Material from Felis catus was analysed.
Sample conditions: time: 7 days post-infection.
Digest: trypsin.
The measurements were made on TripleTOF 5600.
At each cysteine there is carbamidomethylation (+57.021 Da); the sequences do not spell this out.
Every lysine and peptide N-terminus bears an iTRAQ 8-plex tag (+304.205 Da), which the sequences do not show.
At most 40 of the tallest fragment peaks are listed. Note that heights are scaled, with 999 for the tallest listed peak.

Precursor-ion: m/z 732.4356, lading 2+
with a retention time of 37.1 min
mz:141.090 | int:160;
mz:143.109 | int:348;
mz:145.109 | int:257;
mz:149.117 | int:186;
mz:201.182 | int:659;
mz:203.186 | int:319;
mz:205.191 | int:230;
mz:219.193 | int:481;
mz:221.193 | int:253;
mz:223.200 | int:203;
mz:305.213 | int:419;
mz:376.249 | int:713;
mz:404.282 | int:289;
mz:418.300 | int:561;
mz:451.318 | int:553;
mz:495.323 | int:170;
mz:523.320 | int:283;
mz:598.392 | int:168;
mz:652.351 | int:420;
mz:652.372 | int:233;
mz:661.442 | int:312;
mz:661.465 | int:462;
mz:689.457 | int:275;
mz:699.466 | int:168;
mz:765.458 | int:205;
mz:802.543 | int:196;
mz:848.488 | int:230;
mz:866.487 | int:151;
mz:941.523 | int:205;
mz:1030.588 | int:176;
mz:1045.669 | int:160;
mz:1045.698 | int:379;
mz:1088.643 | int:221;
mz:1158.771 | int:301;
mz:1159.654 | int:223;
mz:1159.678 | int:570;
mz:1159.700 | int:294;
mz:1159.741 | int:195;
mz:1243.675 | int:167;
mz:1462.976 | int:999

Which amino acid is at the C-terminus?
It is lysine (K).

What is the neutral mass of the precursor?
Taking the proton mass 1.00728 off the m/z and then multiplying by 2 gives 1462.857 Da.

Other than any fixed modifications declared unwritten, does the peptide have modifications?
No modification to report.

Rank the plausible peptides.
1) AFELTFK 99%

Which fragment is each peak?
305.213 → tag ion
376.249 → b1
451.318 → y1
495.323 → a2
523.320 → b2
598.392 → y2
652.351 → b3
765.458 → b4
848.488 → b5-H2O
866.487 → b5
1088.643 → y6

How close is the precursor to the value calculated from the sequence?
Theoretical m/z 732.4395; mass error -5.4 ppm.